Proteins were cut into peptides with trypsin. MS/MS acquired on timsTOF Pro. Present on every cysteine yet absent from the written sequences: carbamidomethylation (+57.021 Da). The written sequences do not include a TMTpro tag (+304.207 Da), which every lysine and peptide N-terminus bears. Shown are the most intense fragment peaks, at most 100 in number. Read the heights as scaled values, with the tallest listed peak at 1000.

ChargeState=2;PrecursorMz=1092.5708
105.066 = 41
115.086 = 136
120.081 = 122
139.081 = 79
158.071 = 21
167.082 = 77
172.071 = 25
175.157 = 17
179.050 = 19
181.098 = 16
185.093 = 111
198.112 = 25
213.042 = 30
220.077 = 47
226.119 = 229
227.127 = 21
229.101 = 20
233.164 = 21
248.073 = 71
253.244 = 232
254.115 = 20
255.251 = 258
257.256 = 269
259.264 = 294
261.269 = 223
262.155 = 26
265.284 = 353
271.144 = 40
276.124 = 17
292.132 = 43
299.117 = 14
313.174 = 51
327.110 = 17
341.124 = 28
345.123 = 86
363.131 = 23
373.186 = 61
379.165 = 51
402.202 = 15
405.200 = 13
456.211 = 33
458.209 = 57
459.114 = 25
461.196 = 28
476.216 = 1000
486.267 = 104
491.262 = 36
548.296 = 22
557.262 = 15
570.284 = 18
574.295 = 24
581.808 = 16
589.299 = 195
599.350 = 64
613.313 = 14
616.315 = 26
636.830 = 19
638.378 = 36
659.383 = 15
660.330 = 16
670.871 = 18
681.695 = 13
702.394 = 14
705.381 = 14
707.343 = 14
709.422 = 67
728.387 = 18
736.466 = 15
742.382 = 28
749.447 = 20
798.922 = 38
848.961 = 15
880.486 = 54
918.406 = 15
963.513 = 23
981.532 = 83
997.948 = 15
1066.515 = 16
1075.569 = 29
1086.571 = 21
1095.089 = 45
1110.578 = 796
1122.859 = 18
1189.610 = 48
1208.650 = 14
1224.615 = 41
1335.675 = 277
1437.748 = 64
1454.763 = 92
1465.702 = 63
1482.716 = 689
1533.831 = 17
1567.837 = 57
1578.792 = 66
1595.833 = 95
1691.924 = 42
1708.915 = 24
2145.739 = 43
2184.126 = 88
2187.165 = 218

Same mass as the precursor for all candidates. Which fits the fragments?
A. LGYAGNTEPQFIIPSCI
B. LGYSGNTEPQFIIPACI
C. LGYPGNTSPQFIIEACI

Option A.

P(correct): 0.99
Explained peaks: imm. F = 120.08; y2 = 292.13; int PSC-18 = 327.11; int PSC = 345.12; int PQF = 373.19; y3 = 379.17; int TEPQ = 456.21; y4-18 = 458.21; y4 = 476.22; int PQFI = 486.27; y5 = 589.30; int PQFII = 599.35; b3 = 638.38; y6 = 702.39; b4 = 709.42; b6 = 880.49; b7-18 = 963.51; b7 = 981.53; b8 = 1110.58; b9-18 = 1189.61; b10 = 1335.68; b11-17 = 1465.70; a12 = 1567.84; b12-17 = 1578.79; b12 = 1595.83; b13-17 = 1691.92; b13 = 1708.92; parent = 2184.13